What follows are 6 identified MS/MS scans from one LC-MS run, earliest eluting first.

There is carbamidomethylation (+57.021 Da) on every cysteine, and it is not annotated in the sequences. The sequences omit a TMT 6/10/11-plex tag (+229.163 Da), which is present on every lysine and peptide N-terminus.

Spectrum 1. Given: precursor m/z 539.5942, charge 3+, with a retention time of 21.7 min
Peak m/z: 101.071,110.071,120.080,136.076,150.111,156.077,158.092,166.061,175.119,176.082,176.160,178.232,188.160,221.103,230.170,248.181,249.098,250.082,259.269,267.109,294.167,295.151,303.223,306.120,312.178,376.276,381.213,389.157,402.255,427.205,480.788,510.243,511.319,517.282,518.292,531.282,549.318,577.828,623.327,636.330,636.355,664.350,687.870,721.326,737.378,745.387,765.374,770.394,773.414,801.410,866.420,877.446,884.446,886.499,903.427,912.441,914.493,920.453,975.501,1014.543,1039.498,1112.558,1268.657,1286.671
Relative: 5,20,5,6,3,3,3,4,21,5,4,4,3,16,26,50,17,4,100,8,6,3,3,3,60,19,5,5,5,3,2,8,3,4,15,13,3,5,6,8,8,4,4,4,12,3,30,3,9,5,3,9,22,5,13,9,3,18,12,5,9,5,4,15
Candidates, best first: {"EHGTEFLM[Oxidation]DHR": "90%"}
Modified residues: oxidation on M8
Matched intensity: 30%
Cleavages seen: 3 of 10
Protein's organism: Bacillus subtilis
Precursor neutral mass: 1615.761 Da
Fragment ions: 110.071 (H immonium), 120.080 (F immonium), 158.092 (y1-17), 175.119 (y1), 230.170 (intact tag), 294.167 (y2-18), 295.151 (y2-17), 312.178 (y2), 427.205 (y3), 510.243 (y4-64), 623.327 (y5-64), 636.330 (b4-18), 765.374 (b5-18), 770.394 (y6-64), 912.441 (b6-18)

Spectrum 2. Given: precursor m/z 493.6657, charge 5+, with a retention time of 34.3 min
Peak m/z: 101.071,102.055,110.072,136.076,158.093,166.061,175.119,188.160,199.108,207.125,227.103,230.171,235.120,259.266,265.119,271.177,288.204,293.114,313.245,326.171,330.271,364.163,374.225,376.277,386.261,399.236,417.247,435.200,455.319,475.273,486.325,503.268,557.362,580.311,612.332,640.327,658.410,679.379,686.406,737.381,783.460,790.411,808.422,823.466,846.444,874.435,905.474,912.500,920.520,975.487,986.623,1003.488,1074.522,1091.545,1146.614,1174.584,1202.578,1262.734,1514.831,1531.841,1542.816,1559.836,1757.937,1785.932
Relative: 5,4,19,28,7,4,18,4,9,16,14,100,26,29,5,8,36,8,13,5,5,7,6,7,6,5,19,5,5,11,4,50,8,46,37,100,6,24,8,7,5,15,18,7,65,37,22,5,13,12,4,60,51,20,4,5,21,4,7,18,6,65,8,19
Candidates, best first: {"GSEHPHEAQKPEVYELR": "99%"}
Modified residues: only the fixed ones
Matched intensity: 90%
Cleavages seen: 15 of 16
Protein's organism: Bacillus subtilis
Precursor neutral mass: 2463.292 Da
Fragment ions: 101.071 (Q immonium), 102.055 (E immonium), 110.072 (H immonium), 136.076 (Y immonium), 158.093 (y1-17), 175.119 (y1), 199.108 (PE-28 internal), 207.125 (HP-28 internal), 227.103 (PE internal), 230.171 (intact tag), 235.120 (HP internal), 265.119 (YE-28 internal), 271.177 (y2-17), 288.204 (y2), 293.114 (YE internal), 326.171 (PEV internal), 364.163 (EHP internal), 374.225 (b2), 399.236 (y3-18), 417.247 (y3), 435.200 (PHEA internal), 455.319 (KP internal), 475.273 (a3), 486.325 (QK internal), 503.268 (b3), 557.362 (AQK internal), 580.311 (y4), 612.332 (a4), 640.327 (b4), 679.379 (y5), 686.406 (EAQK internal), 737.381 (b5), 790.411 (y6-18), 808.422 (y6), 846.444 (a6), 874.435 (b6), 905.474 (y7), 920.520 (PHEAQK internal), 975.487 (a7), 1003.488 (b7), 1074.522 (b8), 1174.584 (a9), 1202.578 (b9), 1262.734 (y8), 1531.841 (a10), 1542.816 (b10-17), 1559.836 (b10), 1757.937 (a12), 1785.932 (b12)

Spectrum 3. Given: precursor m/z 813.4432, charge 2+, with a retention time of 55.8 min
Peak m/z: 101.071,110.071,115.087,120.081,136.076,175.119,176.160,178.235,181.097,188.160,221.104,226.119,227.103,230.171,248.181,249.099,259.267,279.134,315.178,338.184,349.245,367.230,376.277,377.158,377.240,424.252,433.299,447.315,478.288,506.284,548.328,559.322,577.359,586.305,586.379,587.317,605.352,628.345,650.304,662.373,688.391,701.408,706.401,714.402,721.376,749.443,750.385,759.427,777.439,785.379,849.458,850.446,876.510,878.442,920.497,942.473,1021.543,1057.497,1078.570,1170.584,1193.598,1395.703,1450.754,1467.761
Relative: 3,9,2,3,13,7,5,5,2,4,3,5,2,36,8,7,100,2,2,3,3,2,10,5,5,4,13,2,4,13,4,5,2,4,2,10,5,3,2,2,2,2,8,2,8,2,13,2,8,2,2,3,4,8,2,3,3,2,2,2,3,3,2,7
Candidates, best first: {"FEVTAVSDDGK": "99%"}
Modified residues: only the fixed ones
Matched intensity: 36%
Cleavages seen: 9 of 10
Protein's organism: Bacillus subtilis
Precursor neutral mass: 1624.872 Da
Fragment ions: 120.081 (F immonium), 230.171 (intact tag), 349.245 (a1), 376.277 (y1), 377.240 (b1), 433.299 (y2), 478.288 (a2), 506.284 (b2), 548.328 (y3), 577.359 (a3), 605.352 (b3), 688.391 (b4-18), 706.401 (b4), 749.443 (a5), 750.385 (y5), 759.427 (b5-18), 777.439 (b5), 849.458 (y6), 876.510 (b6), 920.497 (y7), 1021.543 (y8), 1078.570 (b8), 1193.598 (b9)

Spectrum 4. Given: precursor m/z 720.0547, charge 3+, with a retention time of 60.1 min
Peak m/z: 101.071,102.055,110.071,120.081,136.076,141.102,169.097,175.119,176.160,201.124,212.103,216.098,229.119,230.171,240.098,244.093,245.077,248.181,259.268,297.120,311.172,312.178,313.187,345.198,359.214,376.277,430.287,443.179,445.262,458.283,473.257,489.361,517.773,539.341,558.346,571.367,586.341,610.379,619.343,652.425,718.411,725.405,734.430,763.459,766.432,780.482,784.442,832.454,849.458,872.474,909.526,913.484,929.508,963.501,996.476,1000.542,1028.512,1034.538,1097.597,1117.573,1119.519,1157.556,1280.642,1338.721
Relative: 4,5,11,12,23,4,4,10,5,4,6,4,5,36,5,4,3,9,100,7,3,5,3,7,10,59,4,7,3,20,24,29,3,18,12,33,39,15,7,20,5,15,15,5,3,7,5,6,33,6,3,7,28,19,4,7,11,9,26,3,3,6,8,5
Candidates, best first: {"EVIYDNATNEQYLK": "99%"}
Modified residues: only the fixed ones
Matched intensity: 41%
Cleavages seen: 12 of 13
Protein's organism: Bacillus subtilis
Precursor neutral mass: 2157.142 Da
Fragment ions: 101.071 (Q immonium), 102.055 (E immonium), 136.076 (Y immonium), 230.171 (intact tag), 359.214 (b1), 376.277 (y1), 430.287 (a2), 458.283 (b2), 489.361 (y2), 571.367 (b3), 652.425 (y3), 734.430 (b4), 763.459 (y4-17), 780.482 (y4), 849.458 (b5), 909.526 (y5), 963.501 (b6), 1034.538 (b7), 1117.573 (b8-18)
Probably co-isolated: DQLPTEDEQFDAYK, 3+, precursor 719.70. Ions: 473.257 (b2), 539.341 (y2), 586.341 (b3), 610.379 (y3), 725.405 (y4), 784.442 (b5), 872.474 (y5), 913.484 (b6), 1028.512 (b7), 1157.556 (b8)

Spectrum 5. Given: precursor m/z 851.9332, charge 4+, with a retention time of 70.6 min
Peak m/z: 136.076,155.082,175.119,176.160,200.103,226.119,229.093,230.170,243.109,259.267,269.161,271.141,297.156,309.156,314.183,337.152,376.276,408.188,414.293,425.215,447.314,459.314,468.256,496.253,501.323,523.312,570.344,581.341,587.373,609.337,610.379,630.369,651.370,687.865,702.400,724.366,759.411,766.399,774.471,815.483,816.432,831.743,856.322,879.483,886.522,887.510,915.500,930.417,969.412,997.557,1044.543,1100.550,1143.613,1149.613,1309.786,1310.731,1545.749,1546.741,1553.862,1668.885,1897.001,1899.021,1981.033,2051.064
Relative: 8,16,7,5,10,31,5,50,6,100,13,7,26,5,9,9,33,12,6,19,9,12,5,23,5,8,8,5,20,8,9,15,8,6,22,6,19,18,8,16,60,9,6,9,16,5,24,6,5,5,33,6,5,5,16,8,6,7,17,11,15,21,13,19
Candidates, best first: {"ALSEEGVEVM[Oxidation]AM[Oxidation]DIDEDKVNEYAK": "99%"}
Modified residues: oxidation on M10 and oxidation on M12
Matched intensity: 39%
Cleavages seen: 15 of 23
Protein's organism: Bacillus subtilis
Precursor neutral mass: 3403.704 Da
Fragment ions: 136.076 (Y immonium), 230.170 (intact tag), 376.276 (y1), 414.293 (b2), 447.314 (y2), 468.256 (y6-17^2), 501.323 (b3), 610.379 (y3), 630.369 (b4), 759.411 (b5), 816.432 (b6), 887.510 (a7), 915.500 (b7), 1044.543 (b8), 1143.613 (b9), 1309.786 (y7), 1553.862 (y9), 1668.885 (y10), 1897.001 (y12), 2051.064 (y14-64)

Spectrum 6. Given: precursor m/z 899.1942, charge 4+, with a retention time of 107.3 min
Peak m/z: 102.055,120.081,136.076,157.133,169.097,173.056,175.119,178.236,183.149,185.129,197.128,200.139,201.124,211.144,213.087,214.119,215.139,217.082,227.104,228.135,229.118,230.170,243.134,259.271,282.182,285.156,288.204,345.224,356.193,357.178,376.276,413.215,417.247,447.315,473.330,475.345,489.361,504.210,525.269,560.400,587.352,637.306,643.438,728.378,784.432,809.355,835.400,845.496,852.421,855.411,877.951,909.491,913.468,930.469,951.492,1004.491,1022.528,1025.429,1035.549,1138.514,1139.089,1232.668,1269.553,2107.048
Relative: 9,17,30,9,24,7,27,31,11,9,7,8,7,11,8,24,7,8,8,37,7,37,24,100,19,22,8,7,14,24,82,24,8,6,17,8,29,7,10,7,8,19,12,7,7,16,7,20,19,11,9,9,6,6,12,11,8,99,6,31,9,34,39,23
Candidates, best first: {"YEDGDTDLMIPAIVTDEEYATISDM[Oxidation]AIK": "90%"}
Modified residues: oxidation on M25
Matched intensity: 39%
Cleavages seen: 10 of 27
Precursor neutral mass: 3592.748 Da
Fragment ions: 102.055 (E immonium), 136.076 (Y immonium), 230.170 (intact tag), 282.182 (IPA internal), 376.276 (y1), 489.361 (y2), 560.400 (y3), 637.306 (b3), 643.438 (y4-64), 809.355 (b5), 845.496 (y6-64), 909.491 (y6), 1022.528 (y16^2), 1025.429 (b7), 1138.514 (b8), 1269.553 (b9)

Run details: Sample species: Bacillus subtilis PY79. Recorded for this sample: strain: PY79; material: mature spores; extract: high pH reversed-phase peptide fraction; fraction: 2. The proteins had been digested by trypsin. MS used: Orbitrap Fusion.